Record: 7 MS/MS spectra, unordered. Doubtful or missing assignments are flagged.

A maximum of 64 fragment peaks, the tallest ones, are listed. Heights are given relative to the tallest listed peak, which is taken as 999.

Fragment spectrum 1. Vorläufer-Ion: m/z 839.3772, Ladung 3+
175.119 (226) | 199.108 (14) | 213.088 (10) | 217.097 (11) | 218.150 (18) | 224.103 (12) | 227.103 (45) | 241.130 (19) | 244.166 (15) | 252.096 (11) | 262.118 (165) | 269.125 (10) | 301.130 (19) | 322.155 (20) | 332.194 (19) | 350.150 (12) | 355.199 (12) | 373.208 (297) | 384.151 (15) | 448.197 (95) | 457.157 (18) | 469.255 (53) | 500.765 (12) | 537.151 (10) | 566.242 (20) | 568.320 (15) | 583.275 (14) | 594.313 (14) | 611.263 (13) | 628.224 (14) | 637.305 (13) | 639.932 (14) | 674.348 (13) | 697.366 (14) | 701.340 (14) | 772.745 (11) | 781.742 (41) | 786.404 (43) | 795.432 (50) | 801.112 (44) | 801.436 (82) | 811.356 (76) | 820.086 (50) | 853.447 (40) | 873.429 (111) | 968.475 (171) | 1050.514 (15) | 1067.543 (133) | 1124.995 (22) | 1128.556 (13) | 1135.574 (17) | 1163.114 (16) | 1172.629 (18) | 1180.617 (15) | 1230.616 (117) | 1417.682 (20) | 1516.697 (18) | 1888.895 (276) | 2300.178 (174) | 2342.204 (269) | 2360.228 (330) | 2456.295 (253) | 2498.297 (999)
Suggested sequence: [+57.0215]-NPDEDPRGPWC[+57.0215]YVSGEAGVPEK 0.35; or something else 0.65
Observed mass: 2515.110 Da
Peaks accounted for: a2 = 241.130, b2-NH3 = 252.096, b2 = 269.125, y3-H2O = 355.199, y3 = 373.208, b3 = 384.151, b10(2+) = 611.263, b5 = 628.224, y8 = 786.404, y9 = 873.429, y11 = 1135.574, y17 = 1888.895

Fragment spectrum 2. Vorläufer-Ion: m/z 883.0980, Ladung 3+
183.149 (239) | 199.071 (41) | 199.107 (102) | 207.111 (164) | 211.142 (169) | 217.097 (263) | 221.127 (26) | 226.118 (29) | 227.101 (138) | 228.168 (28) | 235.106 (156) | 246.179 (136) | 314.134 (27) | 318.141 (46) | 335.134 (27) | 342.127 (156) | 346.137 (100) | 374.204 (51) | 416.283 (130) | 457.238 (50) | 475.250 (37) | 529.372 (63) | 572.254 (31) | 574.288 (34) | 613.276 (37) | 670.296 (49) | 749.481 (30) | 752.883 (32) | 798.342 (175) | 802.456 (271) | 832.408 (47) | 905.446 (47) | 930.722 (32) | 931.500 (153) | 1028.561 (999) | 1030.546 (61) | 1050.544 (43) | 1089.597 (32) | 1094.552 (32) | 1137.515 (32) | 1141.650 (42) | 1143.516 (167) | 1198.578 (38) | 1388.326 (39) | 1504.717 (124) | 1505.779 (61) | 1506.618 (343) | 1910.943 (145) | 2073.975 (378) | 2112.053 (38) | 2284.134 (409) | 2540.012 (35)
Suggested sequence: FSEPLYTFSAPEDLPEGSEIGIVK with a sodium ion in place of a proton (+21.982 Da); the site is not settled 0.90
Observed mass: 2646.272 Da
Peaks accounted for: internal PL-CO = 183.149, internal EP-CO = 199.107, a2 = 207.111, internal PL = 211.142, b2-H2O = 217.097, internal EP = 227.101, y2-H2O = 228.168, b2 = 235.106, y2 = 246.179, internal SEP = 314.134, b3-H2O = 346.137, internal PLY = 374.204, y4 = 416.283, internal PLYT = 475.250, y5 = 529.372, b5 = 574.288, internal PEGSEI = 613.276, y14(2+) = 752.883, y8 = 802.456, y17(2+) = 905.446, y9 = 931.500, y10 = 1028.561, y11 = 1141.650, b10 = 1143.516, y22-NH3(2+) = 1198.578, y14 = 1504.717, b13 = 1506.618, y18 = 1910.943, y19 = 2073.975, y21 = 2284.134

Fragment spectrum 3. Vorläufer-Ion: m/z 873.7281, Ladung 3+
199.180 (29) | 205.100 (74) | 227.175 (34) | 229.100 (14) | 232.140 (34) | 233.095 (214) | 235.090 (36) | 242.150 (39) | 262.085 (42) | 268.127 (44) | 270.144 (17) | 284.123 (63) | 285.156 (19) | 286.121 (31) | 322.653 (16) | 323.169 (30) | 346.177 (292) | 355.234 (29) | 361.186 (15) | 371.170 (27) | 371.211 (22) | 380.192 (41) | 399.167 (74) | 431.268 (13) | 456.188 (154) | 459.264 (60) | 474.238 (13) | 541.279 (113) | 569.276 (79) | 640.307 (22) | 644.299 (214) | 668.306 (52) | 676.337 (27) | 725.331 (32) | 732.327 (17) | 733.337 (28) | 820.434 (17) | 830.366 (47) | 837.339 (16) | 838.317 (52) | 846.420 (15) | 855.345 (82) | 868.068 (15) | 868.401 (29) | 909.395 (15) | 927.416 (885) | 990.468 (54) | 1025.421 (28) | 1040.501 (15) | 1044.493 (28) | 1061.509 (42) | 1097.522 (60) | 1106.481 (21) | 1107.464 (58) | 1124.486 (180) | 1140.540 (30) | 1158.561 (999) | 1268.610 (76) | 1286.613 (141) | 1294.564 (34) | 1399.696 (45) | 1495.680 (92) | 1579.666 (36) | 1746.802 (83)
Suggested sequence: NGPM[+31.9898]GPPGMPGVP[+15.9949]GPMGIPGEPGEEGR 0.35; or something else 0.65
Observed mass: 2618.162 Da
Peaks accounted for: y2 = 232.140, internal P[+15.9949]GP = 268.127, internal GVP[+15.9949] = 270.144, internal PGE = 284.123, internal PGM = 286.121, y6(2+) = 322.653, y3 = 361.186, internal P[+15.9949]GPM = 399.167, internal P[+15.9949]GPMG = 456.188, internal P[+15.9949]GPMGI = 569.276, y6 = 644.299, y8 = 830.366, y9 = 927.416, b11 = 1025.421, y10 = 1040.501, y11 = 1097.522, b12-H2O = 1106.481, b12-NH3 = 1107.464, b12 = 1124.486, b14 = 1294.564, y15 = 1495.680, b17 = 1579.666

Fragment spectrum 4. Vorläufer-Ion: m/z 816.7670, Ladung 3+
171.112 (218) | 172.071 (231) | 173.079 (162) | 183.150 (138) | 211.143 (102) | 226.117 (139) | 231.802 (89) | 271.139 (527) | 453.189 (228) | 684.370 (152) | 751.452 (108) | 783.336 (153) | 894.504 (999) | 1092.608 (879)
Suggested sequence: GNVLSLEC[+57.0215]IAEGLPTPIIYW[+3.9949]AK 0.35; or something else 0.65
Observed mass: 2447.279 Da
Peaks accounted for: internal GL = 171.112, b2 = 172.071, internal LP-CO = 183.150, internal LP = 211.143, b3 = 271.139, y5 = 684.370, y7 = 894.504, y9 = 1092.608

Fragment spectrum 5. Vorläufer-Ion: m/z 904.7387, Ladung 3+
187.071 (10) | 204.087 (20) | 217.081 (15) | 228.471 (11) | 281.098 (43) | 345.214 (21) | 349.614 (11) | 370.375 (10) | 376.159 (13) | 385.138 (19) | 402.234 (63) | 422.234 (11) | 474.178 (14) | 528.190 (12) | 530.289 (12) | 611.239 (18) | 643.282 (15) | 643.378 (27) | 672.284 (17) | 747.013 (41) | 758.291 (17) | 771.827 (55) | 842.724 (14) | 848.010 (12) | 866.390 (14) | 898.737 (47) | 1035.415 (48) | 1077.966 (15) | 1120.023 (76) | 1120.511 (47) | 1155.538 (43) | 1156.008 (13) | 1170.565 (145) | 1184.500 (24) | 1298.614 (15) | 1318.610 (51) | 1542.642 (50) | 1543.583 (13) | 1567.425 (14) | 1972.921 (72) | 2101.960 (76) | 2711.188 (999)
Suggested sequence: DASEAHESSSRGEAGAPGEEDIQGPTK 0.90
Chemical formula: C108H170N34O48 | Precursor mass error: +1.3 ppm | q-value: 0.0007 | Observed mass: 2711.194 Da | Termini: one end was not made by the enzyme
Peaks accounted for: b2 = 187.071, y3 = 345.214, b4-H2O = 385.138, y4 = 402.234, b5 = 474.178, internal PGEED = 528.190, y5 = 530.289, b6 = 611.239, y6 = 643.378, b13(2+) = 672.284, b16(2+) = 771.827, y26(3+) = 866.390, prec-H2O(3+) = 898.737, b21(2+) = 1035.415, y22(2+) = 1120.023, y23(2+) = 1155.538, b23(2+) = 1156.008, y11 = 1170.565, b24(2+) = 1184.500, y13 = 1298.614, b16 = 1542.642, y20 = 1972.921, y21 = 2101.960

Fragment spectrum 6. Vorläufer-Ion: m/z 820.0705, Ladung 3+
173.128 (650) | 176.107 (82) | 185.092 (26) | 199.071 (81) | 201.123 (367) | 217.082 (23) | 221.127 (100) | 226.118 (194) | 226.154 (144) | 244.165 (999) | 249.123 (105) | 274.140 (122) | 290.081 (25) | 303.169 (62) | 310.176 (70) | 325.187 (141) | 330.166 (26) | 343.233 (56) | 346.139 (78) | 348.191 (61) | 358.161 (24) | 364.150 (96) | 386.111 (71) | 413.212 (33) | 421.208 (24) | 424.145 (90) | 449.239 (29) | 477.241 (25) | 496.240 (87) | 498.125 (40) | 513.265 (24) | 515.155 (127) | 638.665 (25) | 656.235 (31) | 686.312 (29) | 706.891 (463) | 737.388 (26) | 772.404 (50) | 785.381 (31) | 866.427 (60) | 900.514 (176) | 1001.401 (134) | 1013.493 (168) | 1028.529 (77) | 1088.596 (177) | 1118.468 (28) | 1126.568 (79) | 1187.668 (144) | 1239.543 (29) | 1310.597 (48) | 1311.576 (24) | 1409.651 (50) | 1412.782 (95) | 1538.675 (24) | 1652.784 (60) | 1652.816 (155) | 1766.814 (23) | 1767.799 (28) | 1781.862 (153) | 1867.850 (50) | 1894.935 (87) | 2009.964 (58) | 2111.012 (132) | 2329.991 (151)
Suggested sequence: SLFTDLEAEN[-17.0265]DVLHC[+57.0215]VAFAVPK 0.35; or something else 0.65
Observed mass: 2457.190 Da
Peaks accounted for: a2 = 173.128, internal TD-H2O = 199.071, b2 = 201.123, internal TD = 217.082, internal FT-CO = 221.127, y2-H2O = 226.154, y2 = 244.165, internal FT = 249.123, internal TDL = 330.166, y3 = 343.233, internal FTD-H2O = 346.139, b3 = 348.191, internal DLE = 358.161, internal FTD = 364.150, b4 = 449.239, y9 = 1028.529, y15 = 1652.816, y16 = 1781.862, y17 = 1894.935, y18 = 2009.964, y19 = 2111.012

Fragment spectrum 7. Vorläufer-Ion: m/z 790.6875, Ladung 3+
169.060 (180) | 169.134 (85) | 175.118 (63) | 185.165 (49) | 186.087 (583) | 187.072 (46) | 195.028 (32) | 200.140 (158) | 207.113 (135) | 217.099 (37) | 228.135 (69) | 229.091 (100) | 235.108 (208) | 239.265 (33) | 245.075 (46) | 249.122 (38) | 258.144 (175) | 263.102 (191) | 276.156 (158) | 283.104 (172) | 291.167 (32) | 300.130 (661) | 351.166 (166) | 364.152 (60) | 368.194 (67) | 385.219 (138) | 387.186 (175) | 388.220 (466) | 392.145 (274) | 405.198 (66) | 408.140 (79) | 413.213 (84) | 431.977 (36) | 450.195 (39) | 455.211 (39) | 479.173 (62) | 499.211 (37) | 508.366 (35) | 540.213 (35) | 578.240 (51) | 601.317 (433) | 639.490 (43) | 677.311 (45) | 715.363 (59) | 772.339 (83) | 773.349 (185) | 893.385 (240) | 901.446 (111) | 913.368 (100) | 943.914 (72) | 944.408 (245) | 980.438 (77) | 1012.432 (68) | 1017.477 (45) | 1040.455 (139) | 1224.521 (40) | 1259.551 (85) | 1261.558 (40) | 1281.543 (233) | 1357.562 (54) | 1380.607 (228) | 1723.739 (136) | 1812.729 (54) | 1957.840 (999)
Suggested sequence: ANNIAYEDVVGGEDWNPVEEK plus a sodium ion in place of a proton (+21.982 Da), site not determined 0.90
Observed mass: 2369.041 Da
Peaks accounted for: b2-NH3 = 169.060, b2 = 186.087, internal NI-CO = 200.140, internal AY-CO = 207.113, internal NI = 228.135, internal NN = 229.091, internal AY = 235.108, internal ED = 245.075, y2-H2O = 258.144, y2 = 276.156, b3-NH3 = 283.104, b3 = 300.130, internal AYE = 364.152, a4 = 385.219, y3-H2O = 387.186, y3 = 405.198, internal YED = 408.140, b4 = 413.213, internal PVEE = 455.211, y5 = 601.317, y6 = 715.363, y7 = 901.446, y16(2+) = 943.914, y10 = 1224.521, y11 = 1281.543, y12 = 1380.607, y15 = 1723.739, y17 = 1957.840

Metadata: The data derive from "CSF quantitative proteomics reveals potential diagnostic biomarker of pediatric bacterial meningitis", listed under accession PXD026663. organism=Homo sapiens. Label-free proteomics of cerebrospinal fluid from children with bacterial meningitis, viral meningitis and non-infected hospital controls. The aim is to find proteins that distinguish bacterial meningitis from the other groups as diagnostic biomarkers. The enzyme used for digestion was trypsin. The peptides were measured on Q Exactive. The software merged each recognised isotope cluster into one peak at charge 1.